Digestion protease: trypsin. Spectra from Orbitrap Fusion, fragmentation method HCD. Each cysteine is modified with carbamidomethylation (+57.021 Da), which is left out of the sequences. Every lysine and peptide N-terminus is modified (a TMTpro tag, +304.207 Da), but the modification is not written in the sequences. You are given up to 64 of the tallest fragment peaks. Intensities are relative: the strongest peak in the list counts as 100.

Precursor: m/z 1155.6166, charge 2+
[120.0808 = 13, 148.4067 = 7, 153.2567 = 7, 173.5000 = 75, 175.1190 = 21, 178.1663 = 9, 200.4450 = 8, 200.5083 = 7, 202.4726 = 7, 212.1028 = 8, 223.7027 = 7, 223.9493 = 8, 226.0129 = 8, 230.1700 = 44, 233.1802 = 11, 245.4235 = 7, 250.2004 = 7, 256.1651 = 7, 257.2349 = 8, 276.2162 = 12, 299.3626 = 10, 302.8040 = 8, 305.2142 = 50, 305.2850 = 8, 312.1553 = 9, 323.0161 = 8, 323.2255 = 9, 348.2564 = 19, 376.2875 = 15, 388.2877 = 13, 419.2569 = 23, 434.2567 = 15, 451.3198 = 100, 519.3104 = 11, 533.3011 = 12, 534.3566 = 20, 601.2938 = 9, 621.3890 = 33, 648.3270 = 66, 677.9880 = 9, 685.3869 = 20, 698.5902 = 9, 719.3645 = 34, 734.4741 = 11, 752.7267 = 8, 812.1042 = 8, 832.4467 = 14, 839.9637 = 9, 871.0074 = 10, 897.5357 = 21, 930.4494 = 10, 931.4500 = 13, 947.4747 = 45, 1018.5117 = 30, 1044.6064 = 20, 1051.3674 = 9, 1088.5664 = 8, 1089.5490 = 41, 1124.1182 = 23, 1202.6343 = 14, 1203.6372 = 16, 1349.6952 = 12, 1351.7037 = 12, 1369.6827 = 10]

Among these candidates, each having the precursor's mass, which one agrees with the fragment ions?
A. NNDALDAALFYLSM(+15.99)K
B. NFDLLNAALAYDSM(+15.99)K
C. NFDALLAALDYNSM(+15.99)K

Candidate A, NNDALDAALFYLSM(+15.99)K. Match counts for b and y ions: 12 for A, 3 for B and 3 for C.

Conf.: high
Annotated peaks:
y1	451.3198
y3	685.3869
b1	419.2569
b2	533.3011
b3	648.3270
b4	719.3645
b5	832.4467
b6	947.4747
b7	1018.5117
b8	1089.5490
b9	1202.6343
b10	1349.6952
y2-CH4SO	534.3566
y3-CH4SO	621.3890
y4-CH4SO	734.4741
y5-CH4SO	897.5357
y6-CH4SO	1044.6064
b6-NH3	930.4494
int AAL	256.1651
imm(F)	120.0808
cleaved tag	305.2142
b9 isotope	1203.6372